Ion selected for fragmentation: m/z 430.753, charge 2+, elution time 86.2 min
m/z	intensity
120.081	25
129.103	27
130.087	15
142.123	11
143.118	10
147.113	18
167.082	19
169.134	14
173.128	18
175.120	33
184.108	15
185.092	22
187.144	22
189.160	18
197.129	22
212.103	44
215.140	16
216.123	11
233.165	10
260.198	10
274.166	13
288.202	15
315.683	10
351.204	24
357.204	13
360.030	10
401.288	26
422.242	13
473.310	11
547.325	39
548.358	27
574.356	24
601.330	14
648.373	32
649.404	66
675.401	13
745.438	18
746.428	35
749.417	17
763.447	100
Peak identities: y_1 (175.120), y_2 (288.202), y_3 (401.288), y_4 (548.358), y_5 (649.404), y_6 (763.447), b_2 (212.103), y_6-H2O (745.438), y_6-NH3 (746.428), a_2 (184.108), p-NH3++ (422.242), immonium F (120.081)
Peptide matches:
1. PNTFIIR (very high, 98%)
Explained intensity: 46%

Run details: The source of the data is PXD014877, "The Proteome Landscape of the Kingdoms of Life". Experimental condition: organism: Gallus gallus; fraction: high-pH fraction 7. Peptides were produced with trypsin as the protease. Measured on Q Exactive (HCD).